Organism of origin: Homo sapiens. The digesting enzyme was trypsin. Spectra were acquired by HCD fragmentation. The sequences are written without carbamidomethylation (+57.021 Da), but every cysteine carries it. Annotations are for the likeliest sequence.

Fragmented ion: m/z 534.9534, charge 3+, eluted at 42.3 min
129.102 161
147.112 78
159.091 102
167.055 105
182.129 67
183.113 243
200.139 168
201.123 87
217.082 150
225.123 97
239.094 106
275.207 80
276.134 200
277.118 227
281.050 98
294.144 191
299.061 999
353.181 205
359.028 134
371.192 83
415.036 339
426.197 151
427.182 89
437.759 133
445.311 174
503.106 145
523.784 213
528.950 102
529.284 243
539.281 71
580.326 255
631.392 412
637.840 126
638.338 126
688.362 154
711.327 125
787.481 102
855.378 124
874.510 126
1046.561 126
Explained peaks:
147.112  y1 +K
275.207  y2 +K
445.311  y4 +GL
631.392  y5 +W
787.481  y7 +GV
874.510  y8 +S
437.759  y8(2+)
1046.561  y10 +GD
523.784  y10(2+)
580.326  y11(2+) +L
637.840  y12(2+) +D
688.362  y13(2+) +T
129.102  y1-H2O
426.197  b4-H2O
427.182  b4-NH3
539.281  b5-H2O
711.327  b7-H2O
855.378  b9-H2O
200.139  a2
528.950  precursor-H2O(3+)
183.113  VT-H2O internal
201.123  VT internal
217.082  TD internal
159.091  immonium W
638.338  y12(2+)+i
Potential peptides:
1. QVTDLGDSGVWGLKK: near certain, 99%
Modified residues: none; Theoretical neutral mass: 1601.8413 Da; Backbone bonds with an ion: 10 of 14; From protein: E3 ubiquitin-protein ligase TRIM23 (TRIM23, P36406); Protein's organism: Homo sapiens